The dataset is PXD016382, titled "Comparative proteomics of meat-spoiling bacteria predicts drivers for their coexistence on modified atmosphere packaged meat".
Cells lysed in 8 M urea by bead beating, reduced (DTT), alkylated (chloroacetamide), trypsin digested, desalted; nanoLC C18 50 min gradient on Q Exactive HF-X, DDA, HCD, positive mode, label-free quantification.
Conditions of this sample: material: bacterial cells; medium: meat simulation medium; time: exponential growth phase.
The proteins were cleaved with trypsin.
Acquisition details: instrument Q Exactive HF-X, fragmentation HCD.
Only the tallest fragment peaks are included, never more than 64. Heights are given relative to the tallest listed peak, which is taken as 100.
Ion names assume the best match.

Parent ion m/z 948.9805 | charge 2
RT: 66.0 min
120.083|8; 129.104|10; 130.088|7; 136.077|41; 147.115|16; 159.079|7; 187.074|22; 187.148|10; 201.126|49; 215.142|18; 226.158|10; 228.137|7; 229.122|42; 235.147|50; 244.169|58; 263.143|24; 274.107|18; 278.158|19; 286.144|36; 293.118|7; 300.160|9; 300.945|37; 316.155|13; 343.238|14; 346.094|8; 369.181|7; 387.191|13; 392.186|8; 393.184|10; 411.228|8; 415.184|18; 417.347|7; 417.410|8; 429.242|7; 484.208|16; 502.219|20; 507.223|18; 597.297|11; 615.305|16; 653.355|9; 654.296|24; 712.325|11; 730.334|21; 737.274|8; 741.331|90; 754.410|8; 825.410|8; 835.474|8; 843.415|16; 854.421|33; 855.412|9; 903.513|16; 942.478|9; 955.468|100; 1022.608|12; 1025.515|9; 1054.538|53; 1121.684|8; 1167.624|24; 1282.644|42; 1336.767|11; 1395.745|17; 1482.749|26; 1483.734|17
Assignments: y1 at 147.115, y2 at 278.158, y3 at 393.184, y4 at 507.223, y5 at 654.296, y6 at 741.331, y7 at 854.421, y8 at 955.468, y9 at 1054.538, y10 at 1167.624, y11 at 1282.644, y12 at 1395.745, y13 at 1482.749, b2 at 229.122, b3 at 286.144, b4 at 415.184, b5 at 502.219, b6 at 615.305, b7 at 730.334, b8 at 843.415, b9 at 942.478, y1-H2O at 129.104, y1-NH3 at 130.088, b5-H2O at 484.208, b6-H2O at 597.297, b7-H2O at 712.325, b8-H2O at 825.410, b10-H2O at 1025.515, a2 at 201.126, a4 at 387.191, internal GE-CO at 159.079, internal GE at 187.074, internal TI-CO at 187.148, internal TI at 215.142, internal GES at 274.107, internal LGE at 300.160, internal SLD at 316.155, internal SLDL at 429.242, imm. F at 120.083
Sequence: DLGESLDLVTISFNDMK
Confidence: confident, 99%
Alternative assignments: none found
Modified residues: none | Chemical formula: C82H133N19O30S | Theoretical neutral mass: 1895.9186 Da | Bond coverage: 15 of 16 | Protein's organism: Leuconostoc gelidum